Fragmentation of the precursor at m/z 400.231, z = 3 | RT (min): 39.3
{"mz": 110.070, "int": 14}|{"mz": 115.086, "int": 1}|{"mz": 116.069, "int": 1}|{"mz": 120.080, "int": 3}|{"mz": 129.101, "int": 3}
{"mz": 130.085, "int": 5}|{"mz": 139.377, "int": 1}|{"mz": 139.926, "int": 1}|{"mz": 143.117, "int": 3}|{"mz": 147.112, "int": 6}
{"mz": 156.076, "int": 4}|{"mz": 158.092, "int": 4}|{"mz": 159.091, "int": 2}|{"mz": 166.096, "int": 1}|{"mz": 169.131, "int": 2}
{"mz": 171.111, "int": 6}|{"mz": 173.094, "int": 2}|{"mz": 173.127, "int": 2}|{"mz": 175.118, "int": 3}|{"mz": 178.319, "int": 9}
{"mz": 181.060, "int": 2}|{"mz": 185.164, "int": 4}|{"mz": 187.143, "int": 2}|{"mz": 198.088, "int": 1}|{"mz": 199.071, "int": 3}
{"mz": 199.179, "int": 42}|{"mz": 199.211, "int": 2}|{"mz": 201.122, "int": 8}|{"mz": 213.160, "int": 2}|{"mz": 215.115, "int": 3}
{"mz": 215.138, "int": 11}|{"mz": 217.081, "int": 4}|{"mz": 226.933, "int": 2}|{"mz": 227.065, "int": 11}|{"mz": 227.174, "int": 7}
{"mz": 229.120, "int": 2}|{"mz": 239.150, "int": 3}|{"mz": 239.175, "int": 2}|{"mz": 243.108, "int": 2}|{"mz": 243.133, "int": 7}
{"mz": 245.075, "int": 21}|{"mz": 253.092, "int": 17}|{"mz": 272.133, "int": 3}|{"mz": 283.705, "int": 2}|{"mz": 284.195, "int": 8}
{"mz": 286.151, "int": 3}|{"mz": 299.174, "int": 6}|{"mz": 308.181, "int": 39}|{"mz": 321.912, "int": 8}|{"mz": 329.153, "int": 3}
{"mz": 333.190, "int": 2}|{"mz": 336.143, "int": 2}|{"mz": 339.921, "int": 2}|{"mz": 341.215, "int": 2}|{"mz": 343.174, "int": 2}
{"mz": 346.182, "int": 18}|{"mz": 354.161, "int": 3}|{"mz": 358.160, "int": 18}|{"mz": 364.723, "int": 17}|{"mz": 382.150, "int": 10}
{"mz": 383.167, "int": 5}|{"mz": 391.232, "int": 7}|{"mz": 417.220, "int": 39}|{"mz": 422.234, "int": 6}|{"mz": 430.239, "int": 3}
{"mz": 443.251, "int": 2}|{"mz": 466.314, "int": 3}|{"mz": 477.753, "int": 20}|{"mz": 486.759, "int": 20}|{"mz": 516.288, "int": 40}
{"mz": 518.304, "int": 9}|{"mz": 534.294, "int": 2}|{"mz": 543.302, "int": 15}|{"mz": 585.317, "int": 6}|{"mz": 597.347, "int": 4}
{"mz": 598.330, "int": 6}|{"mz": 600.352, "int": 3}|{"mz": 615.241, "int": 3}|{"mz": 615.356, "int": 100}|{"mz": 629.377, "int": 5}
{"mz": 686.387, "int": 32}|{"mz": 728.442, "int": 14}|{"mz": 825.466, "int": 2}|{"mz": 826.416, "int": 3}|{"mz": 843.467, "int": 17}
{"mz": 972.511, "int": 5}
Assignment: LLEDLPGRGTK
P(correct): 99%
Other possibilities: none
Monoisotopic mass: 1197.6717 Da; Bond coverage: 7 of 10; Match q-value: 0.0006; Measured neutral mass: 1197.671 Da
Annotation: y6 (615.356); a2 (199.179); y6²⁺ (308.181); internal ED (245.075); y9-H2O²⁺ (477.753); y9²⁺ (486.759); internal LED (358.160); y7²⁺ (364.723); y8 (843.467); y10²⁺ (543.302); y7 (728.442); internal ED-H2O (227.065); internal LE-CO (215.138); y5 (518.304); b2 (227.174); internal LE (243.133); y1 (147.112); y8²⁺ (422.234); y6-H2O²⁺ (299.174); y6-NH3 (598.330); y1-NH3 (130.085); y9 (972.511); y6-H2O (597.347); internal ED-CO (217.081); y1-H2O (129.101); y8-H2O (825.466); y10-H2O²⁺ (534.294); y2-NH3²⁺ (116.069)

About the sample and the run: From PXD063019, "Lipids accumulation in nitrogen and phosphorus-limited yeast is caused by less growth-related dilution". The study covers Yarrowia lipolytica and Rhodotorula toruloides. Proteins were digested with trypsin. Fragmented using HCD.